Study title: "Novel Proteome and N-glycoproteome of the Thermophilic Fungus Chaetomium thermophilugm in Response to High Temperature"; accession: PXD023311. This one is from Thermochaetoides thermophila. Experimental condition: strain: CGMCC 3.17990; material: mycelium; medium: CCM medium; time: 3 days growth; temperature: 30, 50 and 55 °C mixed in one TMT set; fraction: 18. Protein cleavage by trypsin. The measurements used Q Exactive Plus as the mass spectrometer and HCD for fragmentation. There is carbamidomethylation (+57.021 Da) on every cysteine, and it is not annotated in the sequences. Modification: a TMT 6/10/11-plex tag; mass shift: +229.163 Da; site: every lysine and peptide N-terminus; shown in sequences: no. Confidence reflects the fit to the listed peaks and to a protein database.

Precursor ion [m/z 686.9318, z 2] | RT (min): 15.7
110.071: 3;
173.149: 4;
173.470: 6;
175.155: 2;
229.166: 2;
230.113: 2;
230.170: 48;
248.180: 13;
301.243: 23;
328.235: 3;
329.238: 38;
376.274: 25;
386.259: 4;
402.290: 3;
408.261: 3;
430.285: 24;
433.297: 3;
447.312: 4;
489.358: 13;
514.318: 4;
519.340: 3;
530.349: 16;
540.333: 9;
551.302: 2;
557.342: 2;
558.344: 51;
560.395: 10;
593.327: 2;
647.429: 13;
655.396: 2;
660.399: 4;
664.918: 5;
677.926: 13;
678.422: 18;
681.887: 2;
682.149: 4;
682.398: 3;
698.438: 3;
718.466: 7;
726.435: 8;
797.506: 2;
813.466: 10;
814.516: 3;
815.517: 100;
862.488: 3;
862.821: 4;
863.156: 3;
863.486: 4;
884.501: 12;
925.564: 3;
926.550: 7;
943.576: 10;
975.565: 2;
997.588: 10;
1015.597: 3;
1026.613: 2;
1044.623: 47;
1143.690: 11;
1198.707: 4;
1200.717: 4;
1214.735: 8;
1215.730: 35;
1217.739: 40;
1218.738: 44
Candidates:
1) VTQPASALK (almost certain, 99%)
Mods: only the fixed ones; Chemical formula: C56[13C]8H111N13[15N]2O17; Theoretical neutral mass: 1371.8491 Da; Backbone bonds with an ion: 8 of 8; Residues the ladder does not order: none
Annotation: {"815.52": "y6", "558.34": "b3", "230.17": "whole tag", "1044.62": "y8", "329.24": "b1", "376.27": "y1", "430.29": "b2", "301.24": "a1", "678.42": "prec-NH3(2+)", "530.35": "a3", "647.43": "y4", "489.36": "y2", "677.93": "prec-H2O(2+)", "884.50": "b7", "813.47": "b6", "997.59": "b8", "943.58": "y7", "560.40": "y3", "540.33": "b3-H2O", "726.44": "b5", "718.47": "y5", "926.55": "y7-NH3", "925.56": "y7-H2O", "408.26": "y6(2+)", "402.29": "a2", "698.44": "a5", "797.51": "y6-H2O", "1026.61": "y8-H2O", "230.11": "TQ internal", "655.40": "b4"}